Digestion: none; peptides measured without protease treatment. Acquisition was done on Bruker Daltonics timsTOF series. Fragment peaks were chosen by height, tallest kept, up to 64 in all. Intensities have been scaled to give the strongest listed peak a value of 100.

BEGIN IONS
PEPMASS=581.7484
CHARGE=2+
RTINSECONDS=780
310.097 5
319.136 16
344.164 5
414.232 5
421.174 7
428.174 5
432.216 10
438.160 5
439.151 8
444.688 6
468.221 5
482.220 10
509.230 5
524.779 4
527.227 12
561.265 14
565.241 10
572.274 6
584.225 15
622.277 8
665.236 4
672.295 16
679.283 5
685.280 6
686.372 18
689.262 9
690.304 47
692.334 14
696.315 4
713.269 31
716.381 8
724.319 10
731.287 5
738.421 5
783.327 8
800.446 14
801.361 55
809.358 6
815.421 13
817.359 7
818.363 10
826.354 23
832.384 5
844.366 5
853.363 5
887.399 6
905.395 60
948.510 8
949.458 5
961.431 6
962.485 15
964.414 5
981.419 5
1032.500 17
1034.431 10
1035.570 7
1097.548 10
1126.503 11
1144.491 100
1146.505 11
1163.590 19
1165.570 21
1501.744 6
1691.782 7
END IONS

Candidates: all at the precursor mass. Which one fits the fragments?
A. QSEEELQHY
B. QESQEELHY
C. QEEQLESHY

Pick B, QESQEELHY. How many b and y ions match? 5 for A, 10 for B and 5 for C.

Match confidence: almost certain
Assigned peaks: y(2) 319.136; y(3) 432.216; y(4) 561.265; y(5) 690.304; y(6) 818.363; y(7) 905.395; y(8) 1034.431; b(6) 731.287; b(7) 844.366; b(8) 981.419; y(5)-H2O 672.295; y(7)-H2O 887.399; y(7)-NH3²⁺ 444.688; b(5)-H2O 584.225; b(6)-H2O 713.269; b(7)-H2O 826.354; b(8)-NH3 964.414; b(8)-H2O²⁺ 482.220; internal EELH 509.230